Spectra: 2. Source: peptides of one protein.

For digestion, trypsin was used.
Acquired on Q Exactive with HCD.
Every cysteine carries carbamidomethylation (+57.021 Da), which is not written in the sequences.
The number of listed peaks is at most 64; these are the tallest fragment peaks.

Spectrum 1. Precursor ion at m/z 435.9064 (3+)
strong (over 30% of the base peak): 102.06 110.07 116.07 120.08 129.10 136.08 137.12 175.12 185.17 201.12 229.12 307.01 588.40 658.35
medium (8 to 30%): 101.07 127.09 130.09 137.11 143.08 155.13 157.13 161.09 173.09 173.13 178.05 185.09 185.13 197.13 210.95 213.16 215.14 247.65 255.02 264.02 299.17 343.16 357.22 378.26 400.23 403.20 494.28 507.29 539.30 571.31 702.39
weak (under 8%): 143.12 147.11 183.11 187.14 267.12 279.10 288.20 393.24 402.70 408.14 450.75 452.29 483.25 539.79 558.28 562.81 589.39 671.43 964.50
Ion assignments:
imm E: 102.06
y1-18: 137.12
y1: 155.13
a2: 201.12
b2: 229.12
int LDN: 343.16
y3: 378.26
y9^2: 539.30
y5: 588.40
y6-64: 671.43
y8: 964.50
Interpretation: VELDNM[Oxidation]PLR[Label:13C(6)15N(4)]GK[Label:13C(6)15N(2)]
Confidence in the match: 98%

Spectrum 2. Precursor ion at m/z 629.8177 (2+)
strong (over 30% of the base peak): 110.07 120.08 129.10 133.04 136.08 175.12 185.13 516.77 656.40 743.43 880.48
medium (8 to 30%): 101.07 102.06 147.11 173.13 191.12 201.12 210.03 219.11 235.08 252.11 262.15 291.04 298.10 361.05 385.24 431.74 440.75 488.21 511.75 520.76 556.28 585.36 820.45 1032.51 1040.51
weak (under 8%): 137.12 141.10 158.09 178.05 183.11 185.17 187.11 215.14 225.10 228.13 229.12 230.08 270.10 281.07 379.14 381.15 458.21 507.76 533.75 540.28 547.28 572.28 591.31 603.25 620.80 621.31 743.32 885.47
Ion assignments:
imm H: 110.07
imm F: 120.08
imm C(cam): 133.04
int SL-28: 173.13
int SL-18: 183.11
y1: 185.13
a2: 191.12
int SL: 201.12
int LT: 215.14
b2: 219.11
int HS: 225.10
int CH-28: 270.10
int CH: 298.10
b3: 379.14
b7^2: 381.15
y3: 385.24
y8-18^2: 431.74
y8^2: 440.75
y9-18^2: 511.75
y9^2: 520.76
y10-18^2: 547.28
y10^2: 556.28
y5: 585.36
parent-18^2: 620.80
parent-17^2: 621.31
y6: 656.40
y7: 743.43
y8: 880.48
y9: 1040.51
Interpretation: FACHSASLTVR[Label:13C(6)15N(4)]
Confidence in the match: 99%

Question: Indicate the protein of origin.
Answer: Non-POU domain-containing octamer-binding protein (NONO, Q15233, Homo sapiens).

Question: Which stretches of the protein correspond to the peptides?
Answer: VELDNMPLRGK (127-137), FACHSASLTVR (143-153).

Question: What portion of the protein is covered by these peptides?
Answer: 5% (22 of 471 residues).